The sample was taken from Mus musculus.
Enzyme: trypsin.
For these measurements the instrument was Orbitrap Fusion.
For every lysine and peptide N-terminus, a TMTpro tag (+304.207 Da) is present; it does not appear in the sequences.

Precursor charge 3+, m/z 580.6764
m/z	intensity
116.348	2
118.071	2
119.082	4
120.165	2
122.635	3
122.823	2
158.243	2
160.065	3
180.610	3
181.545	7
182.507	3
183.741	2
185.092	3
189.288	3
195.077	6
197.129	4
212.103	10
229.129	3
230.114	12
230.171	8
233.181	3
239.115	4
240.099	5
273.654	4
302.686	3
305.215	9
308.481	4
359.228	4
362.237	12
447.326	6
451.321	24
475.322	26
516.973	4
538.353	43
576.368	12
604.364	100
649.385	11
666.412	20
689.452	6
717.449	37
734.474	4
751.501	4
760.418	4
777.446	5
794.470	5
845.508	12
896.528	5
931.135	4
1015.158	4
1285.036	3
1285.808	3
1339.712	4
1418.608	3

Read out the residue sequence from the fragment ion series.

Precursor m/z 580.6764, charge 3+, neutral mass 1739.007 Da.

y ladder (C-terminus first), start = water + proton (19.018):
y1 451.321: +432.303 = K(+304.21)
y2 538.353: +87.032 = S
y3 666.412: +128.059 = Q
y4 794.470: +128.058 = Q
Final y -> MH+: 945.54 = residues left unassigned

Reading the b ions from the N-terminus, with a proton (1.007) as the start:
b1 362.237: +361.230 = G with the terminal +304.21
b2 475.322: +113.085 = L/I
b3 604.364: +129.042 = E
b4 717.449: +113.085 = L/I
b5 845.508: +128.059 = Q

The complement of y 794.470 lies 101.04 from b 845.508: T

Match: GLELQTQQSK, calculated mass 1739.007 Da. The ladders do not distinguish L from I.

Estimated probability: 0.99
Identified fragments: 604.36 = b3 | 538.35 = y2 | 717.45 = b4 | 475.32 = b2 | 451.32 = y1 | 666.41 = y3 | 845.51 = b5 | 230.11 = int(QT) | 576.37 = a3 | 362.24 = b1 | 649.39 = y3-NH3 | 212.10 = int(QT-H2O) | 305.22 = intact tag | 447.33 = a2 | 689.45 = a4 | 794.47 = y4 | 777.45 = y4-NH3